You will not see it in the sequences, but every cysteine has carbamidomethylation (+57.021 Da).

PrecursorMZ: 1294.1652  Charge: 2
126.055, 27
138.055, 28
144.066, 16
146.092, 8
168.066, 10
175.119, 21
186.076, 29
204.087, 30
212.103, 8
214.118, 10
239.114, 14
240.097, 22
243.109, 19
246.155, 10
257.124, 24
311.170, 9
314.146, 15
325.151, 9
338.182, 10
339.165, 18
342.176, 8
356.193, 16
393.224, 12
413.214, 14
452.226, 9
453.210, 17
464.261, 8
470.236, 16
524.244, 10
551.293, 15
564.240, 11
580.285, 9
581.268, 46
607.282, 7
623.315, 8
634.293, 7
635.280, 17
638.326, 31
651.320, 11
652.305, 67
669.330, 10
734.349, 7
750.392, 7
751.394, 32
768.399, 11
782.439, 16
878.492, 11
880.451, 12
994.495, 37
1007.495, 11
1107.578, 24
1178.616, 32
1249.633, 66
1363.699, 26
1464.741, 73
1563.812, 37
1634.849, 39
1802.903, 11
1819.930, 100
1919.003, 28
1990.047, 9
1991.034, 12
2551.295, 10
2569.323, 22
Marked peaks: y1 (175.12), internal VN (214.12), b2-18 (239.11), b2-17 (240.10), internal NQ (243.11), y2 (246.16), b2 (257.12), internal NQA (314.15), b3-18 (338.18), b3-17 (339.17), internal QVN (342.18), b3 (356.19), y3 (393.22), internal VNQA (413.21), b4-18 (452.23), b4-17 (453.21), y4 (464.26), b4 (470.24), y5 (551.29), b5-18 (580.29), b5-17 (581.27), y6 (638.33), b6-18 (651.32), b6-17 (652.31), b6 (669.33), b7-18 (750.39), b7 (768.40), y8 (880.45), y9 (994.50), b10-17 (1007.50), y10 (1107.58), y11 (1178.62), y13 (1363.70), y14 (1464.74), y15 (1563.81), y16 (1634.85), y18-17 (1802.90), y18 (1819.93), y19 (1919.00), y20 (1990.05)
Top candidate: QQVNQAVGQAVTNAAINELSSAFAR (high, 99%)
Modifications: none
Error: +0.3 ppm
Explained intensity: 69%
From protein: Dynamin (LOC118263130, A0A9R0CVM1)
Protein positions: 878-902
Protein's organism: Spodoptera frugiperda
Observed mass: 2586.316 Da
Residues whose order the peaks leave open: G8-Q9, N13-A14, E18-L19

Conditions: The study covers Spodoptera frugiperda and Trichoplusia ni. Conditions of this sample: strain: Sf21; material: cells; extract: tryptic peptides, high pH reversed-phase prefractionated; method: MaxQuant Andromeda peak list, HCD FTMS. Enzyme used for proteolysis: trypsin. These are deconvoluted peaks, so an ion of higher charge, the precursor included, can appear at its 1+ m/z.